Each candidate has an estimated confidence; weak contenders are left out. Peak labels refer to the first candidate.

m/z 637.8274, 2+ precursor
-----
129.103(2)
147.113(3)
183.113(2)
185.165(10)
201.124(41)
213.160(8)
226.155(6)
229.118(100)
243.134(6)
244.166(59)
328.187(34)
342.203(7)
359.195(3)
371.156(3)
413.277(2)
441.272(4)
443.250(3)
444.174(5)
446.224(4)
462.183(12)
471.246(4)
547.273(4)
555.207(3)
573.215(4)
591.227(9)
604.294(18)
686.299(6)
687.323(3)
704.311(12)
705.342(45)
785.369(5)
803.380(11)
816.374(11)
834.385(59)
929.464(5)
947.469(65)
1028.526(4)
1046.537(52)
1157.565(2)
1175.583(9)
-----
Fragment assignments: 129.10 y1-H2O, 147.11 y1, 185.17 int(VL-CO), 201.12 a2, 213.16 int(VL), 226.16 y2-H2O, 229.12 b2, 243.13 int(LE), 244.17 y2, 328.19 b3, 342.20 int(EVL), 359.20 y3, 413.28 a4, 441.27 b4, 443.25 int(VLET), 446.22 y4, 471.25 int(EVLE), 547.27 y5, 604.29 y6, 705.34 y7, 816.37 y8-H2O, 834.39 y8, 929.46 y9-H2O, 947.47 y9, 1028.53 y10-H2O, 1046.54 y10, 1157.57 y11-H2O, 1175.58 y11
Candidate sequences:
1. VEVLETGTSDPK (99%)
Modifications: none | Elemental formula: C54H91N13O22 | Cleavages seen: 11 of 11 | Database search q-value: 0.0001 | Residues whose order the peaks leave open: none

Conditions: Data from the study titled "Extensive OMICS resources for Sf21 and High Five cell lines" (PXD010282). The study covers Spodoptera frugiperda and Trichoplusia ni. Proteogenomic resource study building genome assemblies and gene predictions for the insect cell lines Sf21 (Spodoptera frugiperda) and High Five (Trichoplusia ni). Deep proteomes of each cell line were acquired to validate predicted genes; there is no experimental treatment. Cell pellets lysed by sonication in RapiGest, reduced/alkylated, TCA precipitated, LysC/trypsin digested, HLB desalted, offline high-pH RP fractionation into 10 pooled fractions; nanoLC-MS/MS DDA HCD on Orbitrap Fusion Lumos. Conditions of this sample: strain: High Five; material: cells; extract: tryptic peptides, high pH reversed-phase prefractionated; method: MaxQuant Andromeda peak list, HCD FTMS. The digest was prepared with trypsin. The software merged each recognised isotope cluster into one peak at charge 1.